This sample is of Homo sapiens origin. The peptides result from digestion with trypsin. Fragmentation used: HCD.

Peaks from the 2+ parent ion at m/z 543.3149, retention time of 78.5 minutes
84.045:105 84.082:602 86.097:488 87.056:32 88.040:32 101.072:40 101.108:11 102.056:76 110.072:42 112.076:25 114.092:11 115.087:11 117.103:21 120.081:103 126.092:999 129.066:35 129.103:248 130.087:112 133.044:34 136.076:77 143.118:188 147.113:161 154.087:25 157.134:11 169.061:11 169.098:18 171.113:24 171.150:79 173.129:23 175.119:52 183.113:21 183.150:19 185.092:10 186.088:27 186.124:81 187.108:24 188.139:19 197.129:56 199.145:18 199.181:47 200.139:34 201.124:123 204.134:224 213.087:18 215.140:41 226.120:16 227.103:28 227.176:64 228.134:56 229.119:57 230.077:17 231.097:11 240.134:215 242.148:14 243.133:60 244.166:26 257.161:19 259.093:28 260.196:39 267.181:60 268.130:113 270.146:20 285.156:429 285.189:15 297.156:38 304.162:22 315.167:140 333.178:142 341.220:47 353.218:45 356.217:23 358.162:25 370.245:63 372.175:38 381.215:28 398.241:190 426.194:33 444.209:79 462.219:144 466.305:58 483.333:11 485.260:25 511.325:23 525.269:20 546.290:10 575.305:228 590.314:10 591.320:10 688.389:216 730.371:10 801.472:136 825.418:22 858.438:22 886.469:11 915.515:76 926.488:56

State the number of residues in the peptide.
Peptide length = 9 residues.

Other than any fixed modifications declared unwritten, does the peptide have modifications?
Yes (acetylation on the N-terminus).

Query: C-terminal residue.
K = lysine.

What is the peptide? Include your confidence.
(ac)-KNIILEEGK (very likely, 90%); else K(ac)NIILEEGK (long shot, 5%)
The site of the modification is ambiguous.

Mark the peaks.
[(84.045, "E-H2O immonium"), (84.082, "K-NH3 immonium"), (86.097, "L/I immonium"), (87.056, "N immonium"), (101.108, "K immonium"), (102.056, "E immonium"), (129.103, "y1-H2O"), (130.087, "y1-NH3"), (143.118, "a1"), (147.113, "y1"), (171.113, "b1"), (186.124, "y2-H2O"), (187.108, "y2-NH3"), (199.181, "internal II-CO"), (200.139, "internal NI-CO"), (204.134, "y2"), (215.140, "internal LE-CO"), (227.176, "internal II"), (228.134, "internal NI"), (231.097, "internal EE-CO"), (243.133, "internal LE"), (257.161, "a2"), (259.093, "internal EE"), (268.130, "b2-NH3"), (285.156, "b2"), (315.167, "y3-H2O"), (333.178, "y3"), (341.220, "internal NII"), (356.217, "internal ILE"), (370.245, "a3"), (372.175, "internal LEE"), (381.215, "b3-NH3"), (398.241, "b3"), (444.209, "y4-H2O"), (462.219, "y4"), (483.333, "a4"), (485.260, "internal ILEE"), (511.325, "b4"), (575.305, "y5"), (688.389, "y6"), (801.472, "y7"), (915.515, "y8")]